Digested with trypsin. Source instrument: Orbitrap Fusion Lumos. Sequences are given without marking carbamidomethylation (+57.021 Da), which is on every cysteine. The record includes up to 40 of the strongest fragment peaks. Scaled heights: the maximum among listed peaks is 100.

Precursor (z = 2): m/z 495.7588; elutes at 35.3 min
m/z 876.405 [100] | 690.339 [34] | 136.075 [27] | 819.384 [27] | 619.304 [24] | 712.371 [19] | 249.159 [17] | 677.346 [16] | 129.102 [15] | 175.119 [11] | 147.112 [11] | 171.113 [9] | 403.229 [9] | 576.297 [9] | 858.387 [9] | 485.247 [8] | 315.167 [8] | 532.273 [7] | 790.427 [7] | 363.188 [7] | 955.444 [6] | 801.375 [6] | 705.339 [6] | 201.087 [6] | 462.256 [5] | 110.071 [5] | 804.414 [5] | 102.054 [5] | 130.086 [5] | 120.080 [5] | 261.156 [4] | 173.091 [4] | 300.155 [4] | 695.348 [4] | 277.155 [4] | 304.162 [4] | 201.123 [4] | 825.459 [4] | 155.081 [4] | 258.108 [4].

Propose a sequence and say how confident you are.
1) EALTNVSEK, probability 0.99

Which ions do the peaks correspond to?
* 102.054 = a1
* 129.102 = y1-H2O
* 130.086 = y1-NH3
* 147.112 = y1
* 173.091 = a2
* 201.087 = b2
* 363.188 = y3
* 462.256 = y4
* 576.297 = y5
* 677.346 = y6
* 790.427 = y7

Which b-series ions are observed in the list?
b2.